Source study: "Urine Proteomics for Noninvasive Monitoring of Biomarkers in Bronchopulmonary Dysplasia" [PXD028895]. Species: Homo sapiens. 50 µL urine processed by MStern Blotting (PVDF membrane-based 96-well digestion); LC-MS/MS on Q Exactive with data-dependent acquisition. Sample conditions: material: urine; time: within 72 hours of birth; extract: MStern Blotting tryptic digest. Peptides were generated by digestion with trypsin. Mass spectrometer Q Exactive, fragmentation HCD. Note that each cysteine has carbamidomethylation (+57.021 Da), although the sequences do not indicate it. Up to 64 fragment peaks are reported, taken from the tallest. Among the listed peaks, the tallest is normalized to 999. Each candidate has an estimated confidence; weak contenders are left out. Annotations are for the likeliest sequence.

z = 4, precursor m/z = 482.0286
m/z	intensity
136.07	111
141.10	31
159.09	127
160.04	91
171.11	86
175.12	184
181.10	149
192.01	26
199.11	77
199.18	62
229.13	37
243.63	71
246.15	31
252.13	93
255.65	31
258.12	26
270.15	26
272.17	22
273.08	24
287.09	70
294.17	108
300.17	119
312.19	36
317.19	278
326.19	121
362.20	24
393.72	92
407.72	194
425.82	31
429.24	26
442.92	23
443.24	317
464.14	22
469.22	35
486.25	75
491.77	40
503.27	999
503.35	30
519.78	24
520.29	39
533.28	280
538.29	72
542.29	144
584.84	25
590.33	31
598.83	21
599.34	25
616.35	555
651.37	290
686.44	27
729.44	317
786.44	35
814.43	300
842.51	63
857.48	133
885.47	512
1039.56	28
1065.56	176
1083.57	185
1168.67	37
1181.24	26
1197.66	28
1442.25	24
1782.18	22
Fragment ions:
imm(Y) 136.07
imm(W) 159.09
PT-CO internal 171.11
y_1 175.12
PT-H2O internal 181.10
PT internal 199.11
y_2-NH3 229.13
y_4-NH3²⁺ 243.63
y_2 246.15
APT-H2O internal 252.13
WA internal 258.12
APT internal 270.15
b_2 294.17
y_3-NH3 300.17
PTI internal 312.19
y_3 317.19
b_5²⁺ 326.19
b_6²⁺ 407.72
b_7²⁺ 443.24
y_4-NH3 486.25
b_8²⁺ 491.77
y_4 503.27
b_9-H2O²⁺ 533.28
b_4 538.29
b_9²⁺ 542.29
y_15³⁺ 590.33
b_10²⁺ 598.83
y_5-NH3 599.34
y_5 616.35
b_5 651.37
y_6 729.44
a_6 786.44
b_6 814.43
y_7 842.51
a_7 857.48
b_7 885.47
b_9-H2O 1065.56
b_9 1083.57
Best candidate: RHPFLYAPTILLWAAR (99%)
Modified residues: none; Elemental formula: C94H141N25O19; Monoisotopic mass: 1924.0836 Da; Error: +0.9 ppm; Intensity explained: 88%; From protein: Alpha-fetoprotein (AFP, P02771); Position in protein: 169-184; Precursor neutral mass: 1924.085 Da; Residues the ladder does not order: P3-F4